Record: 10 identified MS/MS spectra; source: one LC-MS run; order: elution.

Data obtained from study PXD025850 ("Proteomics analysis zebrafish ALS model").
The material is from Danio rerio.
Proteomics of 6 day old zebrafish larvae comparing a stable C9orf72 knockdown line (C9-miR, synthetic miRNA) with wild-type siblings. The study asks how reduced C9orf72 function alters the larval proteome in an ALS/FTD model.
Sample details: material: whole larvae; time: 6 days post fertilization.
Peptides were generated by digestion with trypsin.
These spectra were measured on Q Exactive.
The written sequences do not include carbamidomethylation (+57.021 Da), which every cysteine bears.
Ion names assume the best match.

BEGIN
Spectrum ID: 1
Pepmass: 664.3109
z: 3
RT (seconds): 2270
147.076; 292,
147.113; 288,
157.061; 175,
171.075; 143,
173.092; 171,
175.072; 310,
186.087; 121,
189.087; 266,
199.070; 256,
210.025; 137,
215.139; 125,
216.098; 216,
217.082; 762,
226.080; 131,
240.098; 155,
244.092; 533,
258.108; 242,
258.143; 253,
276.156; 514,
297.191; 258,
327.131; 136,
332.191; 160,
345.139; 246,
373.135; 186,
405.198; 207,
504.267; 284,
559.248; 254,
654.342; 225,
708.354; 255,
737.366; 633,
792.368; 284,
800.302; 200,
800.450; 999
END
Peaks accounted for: 147.076 is a2, 147.113 is y1, 157.061 is b2-H2O, 175.072 is b2, 186.087 is QG internal, 189.087 is SE-CO internal, 199.070 is SE-H2O internal, 217.082 is SE internal, 240.098 is EQ-H2O internal, 244.092 is b3-H2O, 258.108 is EQ internal, 258.143 is y2-H2O, 276.156 is y2, 297.191 is PAK internal, 327.131 is SEQ-H2O internal, 345.139 is SEQ internal, 373.135 is b4-H2O, 405.198 is y3, 504.267 is y4, 654.342 is PAKVEE internal, 708.354 is y13^2, 800.450 is y7
Peptide: SSSEQGPSSSEQPAKVEEK
ID confidence: 90%
Residues whose order the peaks leave open: S3-G6, P7-Q12, P13-K15

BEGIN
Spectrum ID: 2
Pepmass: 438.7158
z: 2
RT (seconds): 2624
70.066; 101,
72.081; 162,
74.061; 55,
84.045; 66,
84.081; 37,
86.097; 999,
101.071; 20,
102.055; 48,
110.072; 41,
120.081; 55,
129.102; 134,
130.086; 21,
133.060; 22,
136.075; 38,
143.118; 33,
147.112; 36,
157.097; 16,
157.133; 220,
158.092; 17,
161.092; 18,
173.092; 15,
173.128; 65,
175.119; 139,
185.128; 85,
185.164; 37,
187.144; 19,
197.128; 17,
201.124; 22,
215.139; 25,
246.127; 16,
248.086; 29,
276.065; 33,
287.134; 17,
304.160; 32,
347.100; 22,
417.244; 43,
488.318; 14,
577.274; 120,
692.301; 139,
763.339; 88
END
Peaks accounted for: 84.045 is immonium E-H2O, 86.097 is immonium L/I, 102.055 is immonium E, 157.133 is a2, 158.092 is y1-NH3, 175.119 is y1, 185.128 is b2, 276.065 is DC internal, 287.134 is y2-NH3, 304.160 is y2, 347.100 is ADC internal, 417.244 is y3, 577.274 is y4, 692.301 is y5, 763.339 is y6
Peptide: LADCIER
ID confidence: 99%
Residues whose order the peaks leave open: none

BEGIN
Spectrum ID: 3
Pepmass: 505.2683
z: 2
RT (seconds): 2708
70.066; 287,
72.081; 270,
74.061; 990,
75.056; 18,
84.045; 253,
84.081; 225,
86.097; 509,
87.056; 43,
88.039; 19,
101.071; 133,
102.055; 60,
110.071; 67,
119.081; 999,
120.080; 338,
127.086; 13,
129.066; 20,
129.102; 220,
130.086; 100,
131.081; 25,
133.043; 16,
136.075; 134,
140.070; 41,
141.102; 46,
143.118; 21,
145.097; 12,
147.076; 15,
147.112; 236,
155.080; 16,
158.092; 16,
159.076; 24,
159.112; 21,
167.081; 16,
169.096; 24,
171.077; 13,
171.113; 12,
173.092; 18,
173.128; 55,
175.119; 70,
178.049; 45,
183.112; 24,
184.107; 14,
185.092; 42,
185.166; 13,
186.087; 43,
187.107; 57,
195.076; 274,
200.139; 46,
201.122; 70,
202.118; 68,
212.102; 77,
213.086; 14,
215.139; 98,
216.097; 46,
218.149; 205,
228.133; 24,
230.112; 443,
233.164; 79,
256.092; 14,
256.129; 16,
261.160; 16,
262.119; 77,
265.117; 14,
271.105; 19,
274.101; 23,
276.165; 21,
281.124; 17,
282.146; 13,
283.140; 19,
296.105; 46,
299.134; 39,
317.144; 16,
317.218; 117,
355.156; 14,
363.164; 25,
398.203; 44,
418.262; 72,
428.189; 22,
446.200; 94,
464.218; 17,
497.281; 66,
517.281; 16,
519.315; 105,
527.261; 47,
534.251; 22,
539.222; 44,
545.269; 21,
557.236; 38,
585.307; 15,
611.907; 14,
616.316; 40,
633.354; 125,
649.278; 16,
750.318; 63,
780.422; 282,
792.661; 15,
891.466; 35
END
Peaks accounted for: 72.081 is immonium V, 74.061 is a1, 84.045 is immonium Q-NH3, 84.081 is immonium K-NH3, 87.056 is immonium N, 101.071 is immonium Q, 120.080 is immonium F, 129.102 is y1-H2O, 130.086 is y1-NH3, 143.118 is VA-CO internal, 147.112 is y1, 171.113 is VA internal, 200.139 is y2-H2O, 201.122 is y2-NH3, 202.118 is a2, 212.102 is b2-H2O, 213.086 is b2-NH3, 216.097 is NT internal, 218.149 is y2, 230.112 is b2, 262.119 is FN internal, 299.134 is NTT-H2O internal, 317.144 is NTT internal, 317.218 is y3, 363.164 is FNT internal, 418.262 is y4, 519.315 is y5, 633.354 is y6, 780.422 is y7
Peptide: TQFNTTVAK
ID confidence: 99%
Residues whose order the peaks leave open: T1-Q2

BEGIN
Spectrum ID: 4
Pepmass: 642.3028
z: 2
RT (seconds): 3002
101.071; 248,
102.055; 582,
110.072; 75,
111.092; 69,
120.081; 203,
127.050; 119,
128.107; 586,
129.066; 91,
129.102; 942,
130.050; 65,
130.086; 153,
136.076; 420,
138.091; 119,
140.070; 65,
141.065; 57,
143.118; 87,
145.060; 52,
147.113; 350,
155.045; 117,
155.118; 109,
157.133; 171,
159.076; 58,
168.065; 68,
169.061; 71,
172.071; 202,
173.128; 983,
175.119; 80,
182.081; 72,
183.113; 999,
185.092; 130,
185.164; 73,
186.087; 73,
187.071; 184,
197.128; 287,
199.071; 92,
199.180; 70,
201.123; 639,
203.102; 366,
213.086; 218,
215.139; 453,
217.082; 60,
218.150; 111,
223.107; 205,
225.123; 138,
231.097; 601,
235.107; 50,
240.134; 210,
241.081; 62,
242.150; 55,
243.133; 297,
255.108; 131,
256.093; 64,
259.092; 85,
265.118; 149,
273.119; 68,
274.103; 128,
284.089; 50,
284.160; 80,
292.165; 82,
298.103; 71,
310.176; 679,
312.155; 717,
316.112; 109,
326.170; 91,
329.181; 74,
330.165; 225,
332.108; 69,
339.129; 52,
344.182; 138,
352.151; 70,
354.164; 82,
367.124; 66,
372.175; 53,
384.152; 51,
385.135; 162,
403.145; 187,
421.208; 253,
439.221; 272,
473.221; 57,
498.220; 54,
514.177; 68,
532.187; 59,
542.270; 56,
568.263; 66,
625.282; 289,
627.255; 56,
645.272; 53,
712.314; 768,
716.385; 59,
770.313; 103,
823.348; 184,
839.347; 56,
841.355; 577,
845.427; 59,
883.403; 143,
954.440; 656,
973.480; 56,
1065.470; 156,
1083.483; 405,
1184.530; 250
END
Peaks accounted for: 102.055 is immonium E, 127.050 is SG-H2O internal, 129.102 is y1-H2O, 130.086 is y1-NH3, 136.076 is immonium Y, 145.060 is SG internal, 147.113 is y1, 159.076 is GE-CO internal, 169.061 is GE-H2O internal, 173.128 is a2, 183.113 is b2-H2O, 187.071 is GE internal, 199.071 is ES-H2O internal, 201.123 is b2, 203.102 is TE-CO internal, 213.086 is TE-H2O internal, 215.139 is EL-CO internal, 217.082 is ES internal, 225.123 is EL-H2O internal, 231.097 is TE internal, 241.081 is EE-H2O internal, 243.133 is EL internal, 256.093 is ESG-H2O internal, 259.092 is EE internal, 274.103 is ESG internal, 292.165 is y2-H2O, 298.103 is GEE-H2O internal, 310.176 is y2, 312.155 is b3-H2O, 316.112 is GEE internal, 326.170 is TEL-H2O internal, 330.165 is b3, 344.182 is TEL internal, 354.164 is ELE-H2O internal, 372.175 is ELE internal, 403.145 is ESGE internal, 421.208 is y3-H2O, 439.221 is y3, 473.221 is TELE internal, 568.263 is y4, 625.282 is y5, 712.314 is y6, 823.348 is y7-H2O, 841.355 is y7, 954.440 is y8, 1065.470 is y9-H2O, 1083.483 is y9, 1184.530 is y10
Peptide: VTELESGEEYK
ID confidence: 99%
Residues whose order the peaks leave open: none

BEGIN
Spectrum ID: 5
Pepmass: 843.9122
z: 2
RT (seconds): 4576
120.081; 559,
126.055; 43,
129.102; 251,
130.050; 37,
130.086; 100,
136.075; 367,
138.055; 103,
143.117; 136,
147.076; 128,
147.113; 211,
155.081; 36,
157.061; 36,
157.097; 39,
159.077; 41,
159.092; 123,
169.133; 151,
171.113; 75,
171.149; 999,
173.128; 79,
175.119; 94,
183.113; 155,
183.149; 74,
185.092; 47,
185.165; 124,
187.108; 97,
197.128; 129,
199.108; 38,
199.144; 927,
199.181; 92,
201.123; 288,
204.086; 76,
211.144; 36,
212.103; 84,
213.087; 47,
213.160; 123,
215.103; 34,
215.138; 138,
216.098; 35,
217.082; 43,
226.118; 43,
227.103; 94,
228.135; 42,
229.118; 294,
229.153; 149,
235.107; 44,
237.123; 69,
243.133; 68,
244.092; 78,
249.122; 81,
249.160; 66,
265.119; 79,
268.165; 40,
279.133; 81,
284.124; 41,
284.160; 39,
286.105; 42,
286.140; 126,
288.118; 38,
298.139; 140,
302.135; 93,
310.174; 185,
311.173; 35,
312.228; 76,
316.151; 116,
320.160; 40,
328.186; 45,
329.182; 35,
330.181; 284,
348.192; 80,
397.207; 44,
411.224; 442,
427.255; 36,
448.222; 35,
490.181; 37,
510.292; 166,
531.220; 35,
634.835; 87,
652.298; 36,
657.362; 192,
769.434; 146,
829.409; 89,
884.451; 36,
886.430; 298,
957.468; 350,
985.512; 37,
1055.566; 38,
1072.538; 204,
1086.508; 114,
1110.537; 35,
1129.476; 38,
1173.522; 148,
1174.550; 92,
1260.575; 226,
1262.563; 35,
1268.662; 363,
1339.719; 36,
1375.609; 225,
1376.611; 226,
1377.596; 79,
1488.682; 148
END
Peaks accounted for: 120.081 is immonium F, 129.102 is y1-H2O, 130.086 is y1-NH3, 136.075 is immonium Y, 147.113 is y1, 171.149 is a2, 173.128 is VT-CO internal, 183.113 is VT-H2O internal, 185.165 is VI-CO internal, 199.144 is b2, 201.123 is VT internal, 213.160 is VI internal, 217.082 is SE internal, 229.118 is ID internal, 237.123 is TY-CO internal, 265.119 is TY internal, 288.118 is SEA internal, 298.139 is IDS-H2O internal, 310.174 is y2, 312.228 is b3, 316.151 is IDS internal, 328.186 is VID internal, 330.181 is FVT-H2O internal, 348.192 is FVT internal, 411.224 is y3, 427.255 is b4, 510.292 is y4, 657.362 is y5, 829.409 is y7, 886.430 is y8, 957.468 is y9, 1086.508 is y10, 1260.575 is y12, 1375.609 is y13, 1376.611 is y13 isotope, 1488.682 is y14
Peptide: VVIDSSEAGGDFVTYK
ID confidence: 99%
Residues whose order the peaks leave open: G10-D11

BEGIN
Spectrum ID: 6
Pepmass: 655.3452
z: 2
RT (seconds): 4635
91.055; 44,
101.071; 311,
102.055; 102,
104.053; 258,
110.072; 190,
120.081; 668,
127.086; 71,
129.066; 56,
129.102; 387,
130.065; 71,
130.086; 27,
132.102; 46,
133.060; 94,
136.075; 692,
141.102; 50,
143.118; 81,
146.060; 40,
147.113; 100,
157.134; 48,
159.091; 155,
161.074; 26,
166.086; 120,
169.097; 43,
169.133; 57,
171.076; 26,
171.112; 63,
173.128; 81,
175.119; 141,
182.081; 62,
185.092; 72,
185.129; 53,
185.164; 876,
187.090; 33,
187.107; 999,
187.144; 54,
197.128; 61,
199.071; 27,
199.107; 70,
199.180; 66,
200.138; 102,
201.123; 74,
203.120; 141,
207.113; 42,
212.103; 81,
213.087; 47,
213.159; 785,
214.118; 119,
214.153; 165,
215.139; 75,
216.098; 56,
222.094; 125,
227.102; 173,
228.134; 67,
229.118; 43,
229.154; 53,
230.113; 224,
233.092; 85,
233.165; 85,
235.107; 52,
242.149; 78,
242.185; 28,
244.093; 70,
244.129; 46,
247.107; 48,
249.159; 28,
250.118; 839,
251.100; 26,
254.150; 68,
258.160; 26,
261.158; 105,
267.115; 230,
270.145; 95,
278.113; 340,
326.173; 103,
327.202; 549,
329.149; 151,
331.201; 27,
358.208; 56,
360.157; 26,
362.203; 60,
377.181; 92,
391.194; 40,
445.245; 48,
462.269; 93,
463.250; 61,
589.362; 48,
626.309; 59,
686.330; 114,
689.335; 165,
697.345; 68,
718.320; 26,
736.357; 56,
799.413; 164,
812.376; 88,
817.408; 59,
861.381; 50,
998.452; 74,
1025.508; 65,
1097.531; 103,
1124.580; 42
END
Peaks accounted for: 129.102 is y1-H2O, 130.086 is y1-NH3, 136.075 is immonium Y, 147.113 is y1, 159.091 is immonium W, 185.164 is a2, 213.159 is b2, 244.129 is y2-NH3, 261.158 is y2, 362.203 is y3, 445.245 is y4-H2O, 463.250 is y4, 626.309 is y5, 697.345 is y6, 812.376 is y7, 998.452 is y8, 1097.531 is y9
Peptide: VIVWDAYTTNK
ID confidence: 99%
Residues whose order the peaks leave open: V1-I2

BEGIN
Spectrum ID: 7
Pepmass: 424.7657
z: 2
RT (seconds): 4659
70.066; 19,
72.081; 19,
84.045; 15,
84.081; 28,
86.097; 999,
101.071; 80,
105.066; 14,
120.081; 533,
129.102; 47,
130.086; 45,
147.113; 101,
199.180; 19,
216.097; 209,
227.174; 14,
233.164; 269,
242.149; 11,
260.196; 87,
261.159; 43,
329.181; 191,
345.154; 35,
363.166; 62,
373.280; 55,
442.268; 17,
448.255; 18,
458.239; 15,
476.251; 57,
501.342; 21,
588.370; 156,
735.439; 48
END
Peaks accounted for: 84.045 is immonium Q-NH3, 84.081 is immonium K-NH3, 86.097 is immonium L/I, 101.071 is immonium Q, 120.081 is immonium F, 129.102 is y1-H2O, 130.086 is y1-NH3, 147.113 is y1, 199.180 is LI-CO internal, 216.097 is SQ internal, 227.174 is LI internal, 233.164 is a2, 242.149 is QL internal, 260.196 is y2, 261.159 is b2, 329.181 is SQL internal, 345.154 is FSQ-H2O internal, 363.166 is FSQ internal, 373.280 is y3, 442.268 is SQLI internal, 448.255 is a4, 458.239 is b4-H2O, 476.251 is b4, 501.342 is y4, 588.370 is y5, 735.439 is y6
Peptide: LFSQLIK
ID confidence: 99%
Residues whose order the peaks leave open: none

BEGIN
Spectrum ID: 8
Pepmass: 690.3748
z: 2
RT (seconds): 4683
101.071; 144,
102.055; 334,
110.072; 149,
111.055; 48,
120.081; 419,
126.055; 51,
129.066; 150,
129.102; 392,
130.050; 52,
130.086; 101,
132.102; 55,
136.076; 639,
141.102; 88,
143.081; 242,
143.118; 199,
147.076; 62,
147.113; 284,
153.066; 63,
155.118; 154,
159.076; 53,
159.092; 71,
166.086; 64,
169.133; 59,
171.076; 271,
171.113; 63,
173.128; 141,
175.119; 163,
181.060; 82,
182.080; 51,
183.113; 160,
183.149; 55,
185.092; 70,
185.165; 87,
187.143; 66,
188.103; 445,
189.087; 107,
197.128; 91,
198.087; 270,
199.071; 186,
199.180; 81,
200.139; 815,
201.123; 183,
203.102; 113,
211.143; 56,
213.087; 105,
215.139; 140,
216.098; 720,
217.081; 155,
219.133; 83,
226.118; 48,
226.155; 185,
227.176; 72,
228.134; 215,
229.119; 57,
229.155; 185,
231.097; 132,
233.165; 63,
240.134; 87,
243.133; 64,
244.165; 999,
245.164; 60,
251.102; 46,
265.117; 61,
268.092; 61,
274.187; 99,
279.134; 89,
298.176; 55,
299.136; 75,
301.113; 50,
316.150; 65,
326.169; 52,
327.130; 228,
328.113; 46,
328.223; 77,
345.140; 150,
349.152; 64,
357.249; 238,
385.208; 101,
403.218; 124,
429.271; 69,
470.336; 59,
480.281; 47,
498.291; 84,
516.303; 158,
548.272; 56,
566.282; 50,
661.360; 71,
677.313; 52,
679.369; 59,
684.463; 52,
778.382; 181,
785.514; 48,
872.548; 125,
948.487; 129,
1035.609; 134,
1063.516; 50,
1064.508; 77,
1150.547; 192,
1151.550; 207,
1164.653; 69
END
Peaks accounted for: 102.055 is immonium E, 129.102 is y1-H2O, 130.086 is y1-NH3, 136.076 is immonium Y, 147.113 is y1, 188.103 is a2, 198.087 is b2-H2O, 199.071 is b2-NH3, 216.098 is b2, 226.155 is y2-H2O, 244.165 is y2, 327.130 is b3-H2O, 328.113 is b3-NH3, 328.223 is TLI internal, 345.140 is b3, 357.249 is y3, 403.218 is STTL internal, 429.271 is TTLI internal, 470.336 is y4, 684.463 is y6, 785.514 is y7, 872.548 is y8, 1035.609 is y9, 1164.653 is y10
Peptide: NTEYSTTLIIPK
ID confidence: 99%
Residues whose order the peaks leave open: N1-T2, T7-L8

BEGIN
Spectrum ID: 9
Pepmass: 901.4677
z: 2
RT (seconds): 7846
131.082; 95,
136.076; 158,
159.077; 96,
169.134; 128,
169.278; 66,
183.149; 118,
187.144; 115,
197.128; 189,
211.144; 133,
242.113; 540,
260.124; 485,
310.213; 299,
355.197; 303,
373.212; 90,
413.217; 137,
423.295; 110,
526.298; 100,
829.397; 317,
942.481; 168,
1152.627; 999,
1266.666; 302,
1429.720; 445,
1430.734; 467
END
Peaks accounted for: 131.082 is a2, 136.076 is immonium Y, 159.077 is b2, 183.149 is PI-CO internal, 211.144 is PI internal, 242.113 is b3-H2O, 260.124 is b3, 355.197 is b4-H2O, 373.212 is b4, 829.397 is y6, 942.481 is y7, 1152.627 is y9, 1266.666 is y10, 1429.720 is y11, 1430.734 is y11 isotope
Peptide: SATIYNPIIYVFMNR
ID confidence: 99%
Residues whose order the peaks leave open: S1-A2, P7-I8, Y10-R15

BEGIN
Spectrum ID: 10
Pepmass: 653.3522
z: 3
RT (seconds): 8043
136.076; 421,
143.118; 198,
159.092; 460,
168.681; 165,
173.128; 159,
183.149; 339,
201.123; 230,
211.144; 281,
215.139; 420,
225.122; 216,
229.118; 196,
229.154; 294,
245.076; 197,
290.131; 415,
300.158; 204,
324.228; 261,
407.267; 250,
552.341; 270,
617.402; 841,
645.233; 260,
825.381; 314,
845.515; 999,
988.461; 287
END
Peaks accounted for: 215.139 is a2, 225.122 is b2-H2O, 300.158 is b3, 324.228 is LPI internal, 407.267 is y3, 617.402 is y5, 845.515 is y7
Peptide: ELGLDDEDIIDLPILFK
ID confidence: 90%
Residues whose order the peaks leave open: E1-G3, L4-I10, D11-L12, P13-I14, L15-K17